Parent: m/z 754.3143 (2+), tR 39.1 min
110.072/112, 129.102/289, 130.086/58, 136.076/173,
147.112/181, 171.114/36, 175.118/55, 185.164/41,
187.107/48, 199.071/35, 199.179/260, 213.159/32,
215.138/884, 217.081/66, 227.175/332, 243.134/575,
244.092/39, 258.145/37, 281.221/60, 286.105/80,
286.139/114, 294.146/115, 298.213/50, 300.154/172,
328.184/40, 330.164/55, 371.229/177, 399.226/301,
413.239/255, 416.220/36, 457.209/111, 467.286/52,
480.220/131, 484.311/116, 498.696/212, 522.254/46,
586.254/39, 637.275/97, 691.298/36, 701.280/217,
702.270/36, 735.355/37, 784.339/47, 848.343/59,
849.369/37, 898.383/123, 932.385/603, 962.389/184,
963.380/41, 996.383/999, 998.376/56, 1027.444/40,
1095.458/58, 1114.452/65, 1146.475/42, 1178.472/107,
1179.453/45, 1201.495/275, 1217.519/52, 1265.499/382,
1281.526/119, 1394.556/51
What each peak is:
ion	m/z
y1-H2O	129.102
y1-NH3	130.086
immonium Y	136.076
y1	147.112
a2	215.138
b2	243.134
y2	294.146
b3	330.164
y3	457.209
y4-CH4SO	522.254
y4	586.254
y5	701.280
y6	848.343
y7	962.389
y9	1178.472
y10-CH4SO	1201.495
y10	1265.499
y11	1394.556
Top candidate: LESSENFDEYM(ox)K
Match confidence: 0.99
PTMs: oxidation on M11; Share of listed intensity explained: 41%; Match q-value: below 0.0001; From protein: Fatty acid-binding protein, muscle (100120312, A0A7M7G8Q8); Residues: 11-22; Neutral mass: 1506.614 Da; Stretches of unproven order: S4-E5
Probably mixed in: ILADVPC(cam)SGDGTM(ox)R, 2+, precursor 754.35. Ions: y1 175.118, b2 227.175, b3 298.213, b4 413.239, y4 480.220, y9 996.383, y10 1095.458

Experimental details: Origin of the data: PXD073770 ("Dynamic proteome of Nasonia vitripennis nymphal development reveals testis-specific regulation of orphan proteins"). Sample organism: Nasonia vitripennis. Cleaved with trypsin. Acquired on Q Exactive HF.